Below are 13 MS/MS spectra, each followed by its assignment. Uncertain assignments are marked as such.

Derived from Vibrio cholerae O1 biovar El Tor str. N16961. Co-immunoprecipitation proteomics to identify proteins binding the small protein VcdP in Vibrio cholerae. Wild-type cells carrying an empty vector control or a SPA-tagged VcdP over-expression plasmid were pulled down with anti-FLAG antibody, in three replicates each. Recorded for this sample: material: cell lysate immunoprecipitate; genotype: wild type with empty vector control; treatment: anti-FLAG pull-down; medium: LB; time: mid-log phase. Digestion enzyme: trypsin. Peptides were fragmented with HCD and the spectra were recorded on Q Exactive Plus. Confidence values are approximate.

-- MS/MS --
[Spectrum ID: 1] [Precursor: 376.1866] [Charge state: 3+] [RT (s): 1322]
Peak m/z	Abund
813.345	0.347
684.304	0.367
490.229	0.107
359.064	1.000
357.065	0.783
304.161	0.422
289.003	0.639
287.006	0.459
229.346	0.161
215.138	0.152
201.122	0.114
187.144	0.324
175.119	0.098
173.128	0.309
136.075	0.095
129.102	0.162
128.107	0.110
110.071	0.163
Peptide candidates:
- VTIEGHADER - secure, 99%
Monoisotopic mass: 1125.5415 Da
Precursor mass error: -3.1 ppm
Bond coverage: 6 of 9
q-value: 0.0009
Observed mass: 1125.538 Da
Annotated peaks:
304.161 y2
684.304 y6
813.345 y7
173.128 a2
110.071 H immonium
201.122 b2
490.229 y4
175.119 y1

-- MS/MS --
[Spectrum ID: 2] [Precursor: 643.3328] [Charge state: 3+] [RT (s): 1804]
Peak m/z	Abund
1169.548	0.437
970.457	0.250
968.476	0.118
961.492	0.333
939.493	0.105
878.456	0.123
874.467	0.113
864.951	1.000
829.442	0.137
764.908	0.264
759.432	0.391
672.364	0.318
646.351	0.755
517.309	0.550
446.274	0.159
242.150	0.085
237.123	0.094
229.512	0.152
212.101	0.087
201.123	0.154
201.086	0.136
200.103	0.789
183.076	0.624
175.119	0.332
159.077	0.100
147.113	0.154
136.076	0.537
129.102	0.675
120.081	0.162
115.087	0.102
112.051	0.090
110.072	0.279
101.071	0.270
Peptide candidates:
- AQAEARPATASDIEASLAR - secure, 99%
Monoisotopic mass: 1926.9759 Da
Precursor mass error: +0.3 ppm
Bond coverage: 10 of 18
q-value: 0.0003
Observed mass: 1926.977 Da
Annotated peaks:
864.951 y17^2+
200.103 b2
646.351 y6
183.076 b2-NH3
517.309 y5
1169.548 b12
759.432 y7
961.492 y9
175.119 y1
101.071 Q immonium
764.908 y15^2+
446.274 y4
201.123 SL internal
829.442 y16^2+
201.086 AE internal
878.456 b9-H2O
874.467 y8
159.077 AS internal

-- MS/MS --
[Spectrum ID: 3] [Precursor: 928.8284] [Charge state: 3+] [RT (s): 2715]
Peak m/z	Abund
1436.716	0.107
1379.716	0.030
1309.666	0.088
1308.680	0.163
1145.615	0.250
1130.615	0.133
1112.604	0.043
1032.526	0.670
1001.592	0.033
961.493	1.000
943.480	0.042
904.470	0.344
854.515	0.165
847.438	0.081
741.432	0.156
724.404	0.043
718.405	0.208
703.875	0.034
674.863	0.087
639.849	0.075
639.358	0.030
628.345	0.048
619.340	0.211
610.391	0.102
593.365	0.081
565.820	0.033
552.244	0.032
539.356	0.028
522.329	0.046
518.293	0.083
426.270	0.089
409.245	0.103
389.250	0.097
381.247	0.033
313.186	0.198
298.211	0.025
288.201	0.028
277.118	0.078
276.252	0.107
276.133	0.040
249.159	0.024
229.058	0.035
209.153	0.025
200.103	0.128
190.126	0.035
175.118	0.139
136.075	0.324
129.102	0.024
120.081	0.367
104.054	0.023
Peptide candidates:
- QAIIIAMIFEFAGAYLAGGEVTETIR - secure, 99%
Monoisotopic mass: 2783.4568 Da
Precursor mass error: +2.4 ppm
Bond coverage: 23 of 25
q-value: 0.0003
Observed mass: 2783.463 Da
Annotated peaks:
961.493 y9
1032.526 y10
120.081 F immonium
904.470 y8
136.075 Y immonium
1145.615 y11
619.340 y5
718.405 y6
313.186 b3
854.515 b8
1308.680 y12
741.432 b7
175.118 y1
1130.615 b10
200.103 b2
1436.716 y14
409.245 b4-NH3
610.391 b6
389.250 y3
426.270 b4
518.293 y4
593.365 b6-NH3
847.438 y7
277.118 FE internal
522.329 b5-NH3
724.404 b7-NH3
1112.604 b10-H2O
943.480 y9-H2O
276.133 FAG internal
1001.592 b9
1379.716 y13
539.356 b5
288.201 y2
298.211 AII internal
104.054 M immonium

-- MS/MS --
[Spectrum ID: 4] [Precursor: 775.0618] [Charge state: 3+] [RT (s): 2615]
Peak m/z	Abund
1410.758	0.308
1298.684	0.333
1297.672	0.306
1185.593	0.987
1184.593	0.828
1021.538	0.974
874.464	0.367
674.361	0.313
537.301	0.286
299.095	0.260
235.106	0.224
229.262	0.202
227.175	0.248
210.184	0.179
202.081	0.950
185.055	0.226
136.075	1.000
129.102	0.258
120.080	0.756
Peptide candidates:
- SNNSYSFILLYFSIHYVGAK - probable, 90%
Monoisotopic mass: 2322.1685 Da
Precursor mass error: -2.1 ppm
Bond coverage: 8 of 19
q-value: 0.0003
Observed mass: 2322.164 Da
Annotated peaks:
136.075 Y immonium
1185.593 y10 iso1
1021.538 y9
202.081 b2
1184.593 y10
120.080 F immonium
874.464 y8
1298.684 y11 iso1
674.361 y6
1410.758 y12
1297.672 y11
537.301 y5
299.095 b3-NH3
129.102 y1-H2O
185.055 b2-NH3
235.106 SF internal

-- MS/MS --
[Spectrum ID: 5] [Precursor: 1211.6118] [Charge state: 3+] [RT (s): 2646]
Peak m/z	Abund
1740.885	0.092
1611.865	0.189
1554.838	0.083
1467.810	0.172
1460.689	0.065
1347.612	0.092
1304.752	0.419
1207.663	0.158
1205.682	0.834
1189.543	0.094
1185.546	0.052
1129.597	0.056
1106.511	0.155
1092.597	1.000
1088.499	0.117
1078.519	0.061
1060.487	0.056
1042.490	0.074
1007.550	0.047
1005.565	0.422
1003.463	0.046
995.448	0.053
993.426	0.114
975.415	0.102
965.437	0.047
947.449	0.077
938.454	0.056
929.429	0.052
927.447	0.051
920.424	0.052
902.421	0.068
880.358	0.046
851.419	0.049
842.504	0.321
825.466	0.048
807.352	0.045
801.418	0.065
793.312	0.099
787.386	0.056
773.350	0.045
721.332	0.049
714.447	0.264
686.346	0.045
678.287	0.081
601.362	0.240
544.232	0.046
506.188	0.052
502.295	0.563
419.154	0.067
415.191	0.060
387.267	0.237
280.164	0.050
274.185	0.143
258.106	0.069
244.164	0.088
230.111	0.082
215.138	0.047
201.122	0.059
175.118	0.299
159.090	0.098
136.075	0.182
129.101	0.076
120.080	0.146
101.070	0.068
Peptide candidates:
- WTSM[Oxidation]GVDSLLTGTITQNAEGSYVISYQLVDIVR - secure, 98%
Monoisotopic mass: 3631.8080 Da
Precursor mass error: +1.5 ppm
Bond coverage: 18 of 32
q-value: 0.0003
Observed mass: 3631.814 Da
Annotated peaks:
1092.597 y9
1205.682 y10
502.295 y4
1005.565 y8
1304.752 y11
842.504 y7
175.118 y1
714.447 y6
601.362 y5
387.267 y3
1611.865 y14
136.075 Y immonium
1467.810 y12
1106.511 b10
274.185 y2
1088.499 b10-H2O
993.426 b9
975.415 b9-H2O
793.312 b7
159.090 W immonium
1189.543 b11-H2O
1347.612 b13-H2O
1554.838 y13
230.111 TQ internal
678.287 b6
258.106 AEG internal
101.070 Q immonium
419.154 M[Oxidation]GVD internal
1460.689 b14-H2O
1078.519 a10
415.191 TQNA internal
201.122 SL internal
929.429 b9-CH4SO
215.138 LT internal
965.437 a9

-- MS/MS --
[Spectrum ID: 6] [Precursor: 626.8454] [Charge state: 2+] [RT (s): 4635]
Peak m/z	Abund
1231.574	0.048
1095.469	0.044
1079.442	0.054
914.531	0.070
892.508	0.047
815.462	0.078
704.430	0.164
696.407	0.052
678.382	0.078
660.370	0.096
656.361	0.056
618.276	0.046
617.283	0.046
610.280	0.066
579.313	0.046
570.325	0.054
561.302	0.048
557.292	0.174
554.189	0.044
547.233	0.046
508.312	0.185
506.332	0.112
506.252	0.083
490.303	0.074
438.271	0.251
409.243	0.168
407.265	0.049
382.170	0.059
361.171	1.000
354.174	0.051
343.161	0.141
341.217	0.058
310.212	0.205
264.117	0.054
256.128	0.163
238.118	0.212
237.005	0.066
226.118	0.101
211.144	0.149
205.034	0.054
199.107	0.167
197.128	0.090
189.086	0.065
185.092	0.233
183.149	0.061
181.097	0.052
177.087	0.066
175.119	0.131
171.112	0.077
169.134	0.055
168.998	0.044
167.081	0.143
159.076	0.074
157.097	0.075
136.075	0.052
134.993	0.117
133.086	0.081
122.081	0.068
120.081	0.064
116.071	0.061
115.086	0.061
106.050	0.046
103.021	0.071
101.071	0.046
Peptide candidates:
- STPTPIVPVPSAS - secure, 99%
Monoisotopic mass: 1251.6711 Da
Precursor mass error: +4.1 ppm
Bond coverage: 7 of 12
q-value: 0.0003
Observed mass: 1251.676 Da
Annotated peaks:
361.171 y4
238.118 PSA-H2O internal
310.212 PIV internal
508.312 PTPIV internal
557.292 y6
409.243 PTPI internal
256.128 PSA internal
343.161 y4-H2O
506.332 PIVPV internal
678.382 b7-H2O
159.076 y2-H2O
177.087 y2
189.086 b2
656.361 y7
264.117 y3
407.265 PIVP internal
892.508 b9
106.050 y1
579.313 b6-H2O

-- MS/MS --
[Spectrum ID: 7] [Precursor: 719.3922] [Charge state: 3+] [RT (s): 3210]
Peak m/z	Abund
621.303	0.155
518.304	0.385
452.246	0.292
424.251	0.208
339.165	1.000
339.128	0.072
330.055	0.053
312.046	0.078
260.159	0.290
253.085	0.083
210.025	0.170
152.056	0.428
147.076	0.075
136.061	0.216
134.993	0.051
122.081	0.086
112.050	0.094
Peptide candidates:
- [Gln->pyro-Glu]-QLNLKLLDNWDTLASTLSK - uncertain, 60%
- something else - uncertain, 40%
Observed mass: 2155.155 Da
Annotated peaks:
339.165 b3
518.304 b9^2+
452.246 b4

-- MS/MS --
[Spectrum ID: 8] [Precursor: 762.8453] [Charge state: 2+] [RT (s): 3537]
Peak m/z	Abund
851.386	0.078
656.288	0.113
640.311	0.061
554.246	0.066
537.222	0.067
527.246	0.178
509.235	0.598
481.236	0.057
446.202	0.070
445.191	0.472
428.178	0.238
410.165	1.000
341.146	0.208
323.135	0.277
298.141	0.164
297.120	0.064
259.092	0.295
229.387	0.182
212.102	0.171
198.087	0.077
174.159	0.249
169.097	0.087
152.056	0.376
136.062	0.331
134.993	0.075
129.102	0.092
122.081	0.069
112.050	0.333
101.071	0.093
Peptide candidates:
- [Gln->pyro-Glu]-QTQSVLDNPNPAEE - probable, 90%
Monoisotopic mass: 1523.6740 Da
Precursor mass error: +1.4 ppm
Bond coverage: 5 of 13
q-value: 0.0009
Observed mass: 1523.676 Da
Annotated peaks:
410.165 b4-H2O
509.235 b5-H2O
445.191 y4
259.092 y2-H2O
323.135 b3-H2O
428.178 b4
341.146 b3
527.246 b5
212.102 NP internal
298.141 PAE internal
656.288 y6
101.071 Q immonium
169.097 PA internal
851.386 b8-H2O

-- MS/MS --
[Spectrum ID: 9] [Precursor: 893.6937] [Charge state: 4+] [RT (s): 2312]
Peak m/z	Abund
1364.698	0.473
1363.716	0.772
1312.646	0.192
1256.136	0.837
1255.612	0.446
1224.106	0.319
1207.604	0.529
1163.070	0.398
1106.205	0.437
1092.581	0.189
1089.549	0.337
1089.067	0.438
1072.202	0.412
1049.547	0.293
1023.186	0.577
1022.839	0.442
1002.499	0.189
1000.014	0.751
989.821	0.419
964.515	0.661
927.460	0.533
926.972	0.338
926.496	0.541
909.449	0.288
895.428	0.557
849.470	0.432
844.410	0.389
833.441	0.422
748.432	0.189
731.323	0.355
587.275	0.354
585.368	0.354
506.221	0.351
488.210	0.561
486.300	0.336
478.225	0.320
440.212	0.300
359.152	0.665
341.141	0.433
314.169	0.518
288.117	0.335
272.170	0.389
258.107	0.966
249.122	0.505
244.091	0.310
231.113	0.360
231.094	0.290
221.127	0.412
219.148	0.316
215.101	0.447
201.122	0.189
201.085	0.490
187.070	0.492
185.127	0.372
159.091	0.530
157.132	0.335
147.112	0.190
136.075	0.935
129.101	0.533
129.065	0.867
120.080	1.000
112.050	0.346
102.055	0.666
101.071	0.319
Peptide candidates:
- AGETFVNETIWM[Oxidation]GDKDTIALGVDKDTYVTLPR - probable, 90%
Monoisotopic mass: 3570.7552 Da
Precursor mass error: -2.7 ppm
Bond coverage: 14 of 31
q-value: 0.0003
Observed mass: 3570.746 Da
Annotated peaks:
120.080 F immonium
258.107 b3
136.075 Y immonium
129.065 b2
1363.716 y12
102.055 E immonium
359.152 b4
964.515 y8
488.210 b5-H2O
159.091 W immonium
249.122 TF internal
187.070 GE internal
215.101 VD internal
1255.612 y22^2+
1022.839 y27^3+
1089.067 y20^2+
341.141 b4-H2O
849.470 y7
989.821 y26^3+
221.127 TF-CO internal
272.170 y2
185.127 IA internal
231.113 TF-H2O internal
585.368 y5
587.275 b6-H2O
506.221 b5
486.300 y4
157.132 IA-CO internal
288.117 GET internal
478.225 a5
101.071 a2
244.091 NE internal
231.094 ET internal
201.122 VT internal
748.432 y6

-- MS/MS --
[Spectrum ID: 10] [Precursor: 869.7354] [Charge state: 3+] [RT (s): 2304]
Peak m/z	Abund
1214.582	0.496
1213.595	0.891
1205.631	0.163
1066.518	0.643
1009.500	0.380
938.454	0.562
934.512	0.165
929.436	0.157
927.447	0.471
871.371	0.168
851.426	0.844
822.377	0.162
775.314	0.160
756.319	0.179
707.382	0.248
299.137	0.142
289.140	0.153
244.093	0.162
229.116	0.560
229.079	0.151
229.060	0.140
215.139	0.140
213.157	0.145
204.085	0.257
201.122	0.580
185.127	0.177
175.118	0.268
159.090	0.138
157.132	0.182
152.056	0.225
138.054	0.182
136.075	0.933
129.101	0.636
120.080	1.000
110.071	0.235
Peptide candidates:
- GADMGASFGAGASNTVFGASGSGNFLTR - probable, 90%
Monoisotopic mass: 2606.1820 Da
Precursor mass error: +0.9 ppm
Bond coverage: 8 of 27
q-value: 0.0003
Observed mass: 2606.184 Da
Annotated peaks:
120.080 F immonium
1213.595 y12
851.426 y8
1066.518 y11
201.122 TV internal
938.454 y9
927.447 y20-NH3^2+
1009.500 y10
175.118 y1
707.382 y6
244.093 b3
215.139 LT internal

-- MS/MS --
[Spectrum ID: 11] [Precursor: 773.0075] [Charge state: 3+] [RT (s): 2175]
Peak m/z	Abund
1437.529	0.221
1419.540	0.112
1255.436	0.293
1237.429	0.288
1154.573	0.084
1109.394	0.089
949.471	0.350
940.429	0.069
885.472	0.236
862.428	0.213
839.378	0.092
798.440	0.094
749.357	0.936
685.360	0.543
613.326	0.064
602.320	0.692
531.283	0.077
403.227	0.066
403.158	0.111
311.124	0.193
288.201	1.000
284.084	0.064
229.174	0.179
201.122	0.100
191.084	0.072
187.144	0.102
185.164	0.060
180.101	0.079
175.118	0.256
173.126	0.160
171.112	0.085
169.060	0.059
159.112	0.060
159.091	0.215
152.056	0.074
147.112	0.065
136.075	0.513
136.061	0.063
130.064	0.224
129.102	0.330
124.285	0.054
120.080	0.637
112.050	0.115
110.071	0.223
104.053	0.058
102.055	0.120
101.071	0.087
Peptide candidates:
- EGDFFYHDDELSIM[Oxidation]AQDIR - secure, 99%
Monoisotopic mass: 2316.0005 Da
Precursor mass error: +0.1 ppm
Bond coverage: 9 of 18
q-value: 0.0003
Observed mass: 2316.001 Da
Annotated peaks:
288.201 y2
749.357 y6
602.320 y5
120.080 F immonium
685.360 y6-CH4SO
136.075 Y immonium
949.471 y8
1255.436 b10
1237.429 b10-H2O
175.118 y1
885.472 y8-CH4SO
110.071 H immonium
1437.529 b12-H2O
862.428 y7
173.126 LS-CO internal
102.055 a1
201.122 LS internal
798.440 y7-CH4SO
101.071 Q immonium
531.283 y4
403.227 y3
284.084 b3-H2O
169.060 b2-H2O
104.053 M immonium

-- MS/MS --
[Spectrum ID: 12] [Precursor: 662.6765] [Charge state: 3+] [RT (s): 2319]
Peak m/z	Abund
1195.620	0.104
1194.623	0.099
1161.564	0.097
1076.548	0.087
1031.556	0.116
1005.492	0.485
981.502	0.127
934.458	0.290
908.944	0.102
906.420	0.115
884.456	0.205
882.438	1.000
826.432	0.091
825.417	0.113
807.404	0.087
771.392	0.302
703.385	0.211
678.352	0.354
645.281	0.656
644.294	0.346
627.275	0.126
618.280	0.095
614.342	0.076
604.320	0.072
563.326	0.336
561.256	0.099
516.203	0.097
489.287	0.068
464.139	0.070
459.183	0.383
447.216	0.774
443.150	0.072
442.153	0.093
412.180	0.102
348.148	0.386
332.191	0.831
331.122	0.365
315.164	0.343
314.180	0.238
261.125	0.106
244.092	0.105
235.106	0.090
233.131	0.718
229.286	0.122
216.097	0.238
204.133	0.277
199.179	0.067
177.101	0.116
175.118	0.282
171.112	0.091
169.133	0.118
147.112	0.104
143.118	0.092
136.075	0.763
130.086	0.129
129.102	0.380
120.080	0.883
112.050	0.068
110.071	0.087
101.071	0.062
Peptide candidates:
- VATDRIDYAVGFDQFIR - secure, 99%
Monoisotopic mass: 1985.0007 Da
Precursor mass error: +3.5 ppm
Bond coverage: 9 of 16
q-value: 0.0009
Observed mass: 1985.008 Da
Annotated peaks:
882.438 y7
120.080 F immonium
136.075 Y immonium
1005.492 b9
678.352 y5
563.326 y4
771.392 b7
934.458 b8
175.118 y1
981.502 y8
825.417 y6
143.118 a2
171.112 b2
807.404 y6-H2O
101.071 Q immonium

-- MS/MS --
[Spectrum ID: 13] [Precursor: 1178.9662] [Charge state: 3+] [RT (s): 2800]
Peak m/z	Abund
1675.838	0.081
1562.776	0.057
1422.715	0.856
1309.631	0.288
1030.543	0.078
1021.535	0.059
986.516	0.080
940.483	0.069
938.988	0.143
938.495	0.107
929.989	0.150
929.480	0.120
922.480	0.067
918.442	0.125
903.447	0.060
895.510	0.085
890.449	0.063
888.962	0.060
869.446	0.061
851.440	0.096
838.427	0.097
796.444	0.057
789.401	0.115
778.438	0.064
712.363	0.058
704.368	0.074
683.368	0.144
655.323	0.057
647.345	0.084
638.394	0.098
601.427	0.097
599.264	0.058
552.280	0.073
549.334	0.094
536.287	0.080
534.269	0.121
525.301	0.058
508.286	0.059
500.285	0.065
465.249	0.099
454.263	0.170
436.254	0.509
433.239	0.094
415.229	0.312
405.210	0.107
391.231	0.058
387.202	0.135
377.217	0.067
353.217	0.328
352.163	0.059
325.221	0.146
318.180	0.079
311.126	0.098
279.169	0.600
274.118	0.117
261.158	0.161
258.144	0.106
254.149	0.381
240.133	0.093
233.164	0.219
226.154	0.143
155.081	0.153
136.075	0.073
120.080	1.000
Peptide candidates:
- IGSYVFNHPFFIPGVVTIASAVAFGFLFGSLFI - probable, 90%
Monoisotopic mass: 3533.8792 Da
Precursor mass error: -0.7 ppm
Bond coverage: 10 of 32
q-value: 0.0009
Observed mass: 3533.877 Da
Annotated peaks:
120.080 F immonium
1422.715 b12
279.169 y2
254.149 PGV internal
353.217 PGVV internal
415.229 FIPG internal
1309.631 b11
454.263 PGVVT internal
261.158 y2-H2O
155.081 PG internal
929.989 b17-NH3^2+
683.368 y6
938.988 b17^2+ iso1
918.442 b8
929.480 b17-H2O^2+
405.210 LFGS internal
938.495 b17^2+
258.144 b3
465.249 FGFL internal
838.427 b15^2+
240.133 b3-H2O
1675.838 b15
986.516 b18-NH3^2+
318.180 VAF internal
1030.543 b19^2+
136.075 Y immonium
778.438 y7-H2O
890.449 a8
1021.535 b19-H2O^2+
352.163 FGF internal
655.323 b11^2+
796.444 y7